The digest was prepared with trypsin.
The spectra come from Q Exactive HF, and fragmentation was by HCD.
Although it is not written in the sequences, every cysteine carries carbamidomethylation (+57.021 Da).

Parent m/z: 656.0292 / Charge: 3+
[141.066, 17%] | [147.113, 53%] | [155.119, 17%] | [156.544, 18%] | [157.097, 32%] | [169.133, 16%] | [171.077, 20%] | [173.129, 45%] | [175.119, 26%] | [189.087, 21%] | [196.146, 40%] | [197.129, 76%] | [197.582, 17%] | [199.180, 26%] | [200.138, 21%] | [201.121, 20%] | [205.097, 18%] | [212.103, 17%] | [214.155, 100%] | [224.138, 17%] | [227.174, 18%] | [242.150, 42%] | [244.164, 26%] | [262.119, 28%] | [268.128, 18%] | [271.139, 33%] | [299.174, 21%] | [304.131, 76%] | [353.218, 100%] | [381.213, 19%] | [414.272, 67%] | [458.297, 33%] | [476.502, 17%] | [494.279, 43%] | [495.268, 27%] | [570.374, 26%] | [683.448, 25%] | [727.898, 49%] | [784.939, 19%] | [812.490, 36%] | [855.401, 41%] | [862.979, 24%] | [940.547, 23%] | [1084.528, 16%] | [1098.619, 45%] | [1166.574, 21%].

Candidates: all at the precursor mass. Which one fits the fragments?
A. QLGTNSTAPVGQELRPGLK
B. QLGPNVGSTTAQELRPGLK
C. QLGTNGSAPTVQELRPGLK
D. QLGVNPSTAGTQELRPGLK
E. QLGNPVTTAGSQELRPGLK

Result: D, QLGVNPSTAGTQELRPGLK. b and y ions matched: 9 for A, 9 for B, 9 for C, 11 for D and 9 for E.

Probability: 99%
Explained peaks: 147.11: y1; 214.16: a2; 224.14: b2-18; 242.15: b2; 271.14: GVN internal; 299.17: b3; 381.21: b4-17; 414.27: y4; 494.28: b5-18; 570.37: y5; 683.45: y6; 727.90: y14^2; 812.49: y7; 862.98: y17^2; 940.55: y8; 1098.62: y10